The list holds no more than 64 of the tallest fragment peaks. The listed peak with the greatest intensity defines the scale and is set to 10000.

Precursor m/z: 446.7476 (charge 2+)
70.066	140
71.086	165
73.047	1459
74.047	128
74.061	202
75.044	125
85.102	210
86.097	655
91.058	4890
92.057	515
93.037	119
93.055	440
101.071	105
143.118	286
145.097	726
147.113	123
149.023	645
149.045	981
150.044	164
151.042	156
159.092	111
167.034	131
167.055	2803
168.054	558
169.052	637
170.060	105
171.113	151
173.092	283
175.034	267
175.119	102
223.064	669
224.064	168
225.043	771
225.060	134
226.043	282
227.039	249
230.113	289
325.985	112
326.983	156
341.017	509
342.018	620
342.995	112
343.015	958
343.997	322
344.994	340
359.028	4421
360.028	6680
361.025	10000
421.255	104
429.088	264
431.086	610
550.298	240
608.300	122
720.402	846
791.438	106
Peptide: TAGLEVFR
Posterior probability: 0.90
Elemental formula: C40H65N11O12; Theoretical neutral mass: 891.4814 Da; Protein's organism: Nitrososphaera viennensis; Observed mass: 891.481 Da
Peak labels:
70.066	140 unknown
71.086	165 unknown
73.047	1459 unknown
74.047	128 unknown
74.061	202 a1
75.044	125 unknown
85.102	210 unknown
86.097	655 imm. L/I
91.058	4890 unknown
92.057	515 unknown
93.037	119 unknown
93.055	440 unknown
101.071	105 unknown
143.118	286 unknown
145.097	726 a2
147.113	123 unknown
149.023	645 unknown
149.045	981 unknown
150.044	164 unknown
151.042	156 unknown
159.092	111 unknown
167.034	131 unknown
167.055	2803 unknown
168.054	558 unknown
169.052	637 unknown
170.060	105 unknown
171.113	151 unknown
173.092	283 b2
175.034	267 unknown
175.119	102 y1
223.064	669 unknown
224.064	168 unknown
225.043	771 unknown
225.060	134 unknown
226.043	282 unknown
227.039	249 unknown
230.113	289 b3
325.985	112 unknown
326.983	156 unknown
341.017	509 unknown
342.018	620 unknown
342.995	112 unknown
343.015	958 unknown
343.997	322 unknown
344.994	340 unknown
359.028	4421 unknown
360.028	6680 unknown
361.025	10000 unknown
421.255	104 y3
429.088	264 unknown
431.086	610 unknown
550.298	240 y4
608.300	122 unknown
720.402	846 y6
791.438	106 y7

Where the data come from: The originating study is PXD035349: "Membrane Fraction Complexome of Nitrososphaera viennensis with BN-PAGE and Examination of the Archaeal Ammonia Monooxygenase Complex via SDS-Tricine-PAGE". The specimen is from Nitrososphaera viennensis EN76. The study characterises the membrane protein complexes of the ammonia-oxidizing archaeon Nitrososphaera viennensis to determine the subunit composition of the ammonia monooxygenase (AMO) complex. Membrane proteins from bioreactor-grown cells were separated by blue native PAGE, and gel bands were analysed by proteomics. The main AMO band was further resolved by SDS-Tricine-PAGE, and an AmoC band was digested with trypsin, chymotrypsin or GluC to distinguish AmoC homologs. The sample: strain: EN76; material: membrane fraction; medium: freshwater medium with ammonium chloride and pyruvate; setting: continuous bioreactor culture; extract: n-dodecyl-beta-D-maltoside solubilised membrane proteins, gel bands. For digestion, trypsin was used. Source instrument: Q Exactive HF. Where isotope peaks gave a fragment's charge, it was converted to its singly charged m/z.